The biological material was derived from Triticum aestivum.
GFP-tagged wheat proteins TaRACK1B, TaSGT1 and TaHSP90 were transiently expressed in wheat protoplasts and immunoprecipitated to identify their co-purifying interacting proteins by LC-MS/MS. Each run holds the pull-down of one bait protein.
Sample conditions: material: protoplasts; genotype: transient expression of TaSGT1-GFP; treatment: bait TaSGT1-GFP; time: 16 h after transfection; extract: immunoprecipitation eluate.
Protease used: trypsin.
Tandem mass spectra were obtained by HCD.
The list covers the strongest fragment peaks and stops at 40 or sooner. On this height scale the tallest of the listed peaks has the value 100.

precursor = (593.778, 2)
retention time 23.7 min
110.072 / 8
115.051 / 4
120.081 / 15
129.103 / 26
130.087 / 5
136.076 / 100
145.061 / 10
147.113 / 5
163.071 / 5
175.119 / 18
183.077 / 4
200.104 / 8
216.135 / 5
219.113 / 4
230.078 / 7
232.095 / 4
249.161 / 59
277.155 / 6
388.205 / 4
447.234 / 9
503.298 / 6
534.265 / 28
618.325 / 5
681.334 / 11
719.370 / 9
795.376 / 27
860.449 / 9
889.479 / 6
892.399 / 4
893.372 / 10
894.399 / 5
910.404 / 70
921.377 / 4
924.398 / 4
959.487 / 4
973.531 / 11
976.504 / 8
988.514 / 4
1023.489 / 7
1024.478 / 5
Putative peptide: YIDNFSSGQR (prob. 99%)
Elemental formula: C51H75N15O18
Identified fragments: 175.119 y1 +R; 447.234 y4 +SGQ; 534.265 y5 +S; 681.334 y6 +F; 795.376 y7 +N; 910.404 y8 +D; 1023.489 y9 +I; 277.155 b2 +YI; 892.399 y8-H2O; 893.372 y8-NH3; 249.161 a2; 145.061 internal-SG; 230.078 internal-DN; 232.095 internal-SSG; 120.081 Imm-F; 136.076 Imm-Y
Likely co-fragmented peptide: NPSGLSEGISAR, charge 2, m/z 594.30; its peaks: 503.298 y5; 719.370 y7; 889.479 y9; 976.504 y10